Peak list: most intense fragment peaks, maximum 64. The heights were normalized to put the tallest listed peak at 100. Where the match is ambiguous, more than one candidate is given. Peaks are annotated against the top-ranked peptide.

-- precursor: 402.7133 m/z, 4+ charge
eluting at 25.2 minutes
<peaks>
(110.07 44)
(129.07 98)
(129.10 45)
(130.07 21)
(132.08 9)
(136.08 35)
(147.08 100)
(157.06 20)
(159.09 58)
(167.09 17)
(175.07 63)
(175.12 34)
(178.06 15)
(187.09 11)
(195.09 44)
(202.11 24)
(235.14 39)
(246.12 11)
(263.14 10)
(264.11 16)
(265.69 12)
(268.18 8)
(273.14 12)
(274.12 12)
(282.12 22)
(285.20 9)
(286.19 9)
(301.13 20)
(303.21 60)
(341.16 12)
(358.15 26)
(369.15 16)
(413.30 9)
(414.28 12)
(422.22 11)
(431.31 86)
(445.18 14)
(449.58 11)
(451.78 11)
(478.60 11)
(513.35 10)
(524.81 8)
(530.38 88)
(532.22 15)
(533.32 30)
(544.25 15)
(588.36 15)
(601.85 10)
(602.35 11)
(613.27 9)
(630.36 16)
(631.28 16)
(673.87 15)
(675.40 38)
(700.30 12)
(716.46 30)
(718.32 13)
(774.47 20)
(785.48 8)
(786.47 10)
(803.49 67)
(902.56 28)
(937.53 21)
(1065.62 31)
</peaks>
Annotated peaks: y2 +RK (303.21), y3 +K (431.31), y4 +V (530.38), y4²⁺ (265.69), y5 +W (716.46), y6 +S (803.49), y7 +V (902.56), y7²⁺ (451.78), y8 +Y (1065.62), y8²⁺ (533.32), y9²⁺ +H (601.85), y10²⁺ +G (630.36), y11²⁺ +S (673.87), y11³⁺ (449.58), y12³⁺ +S (478.60), b2 +SS (175.07), y1-H2O (129.10), y2-H2O (285.20), y2-NH3 (286.19), y3-H2O (413.30), y3-NH3 (414.28), y4-NH3 (513.35), y6-H2O (785.48), y6-NH3 (786.47), y8-NH3²⁺ (524.81), b2-H2O (157.06), a2 (147.08), internal GH-CO (167.09), internal GH (195.09), internal YV-CO (235.14), internal SW-CO (246.12), internal YV (263.14), internal SGH-H2O (264.11), internal HY-CO (273.14), internal SW (274.12), internal SGH (282.12), internal HY (301.13), internal GHY (358.15), internal SSGH (369.15), internal SGHY (445.18), H immonium (110.07), Y immonium (136.08), W immonium (159.09), y9²⁺ isotope (602.35)
Sequences that fit:
1) SSSSGHYVSWVKRK, 99%
Error: +1.6 ppm
Matched intensity: 75%
Backbone bonds with an ion: 11 of 13
Protein: Ubiquitin carboxyl-terminal hydrolase 14 (USP14, P54578)

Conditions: The biological material was derived from Homo sapiens. The proteins underwent trypsin digestion. The experiment used HCD for fragmentation.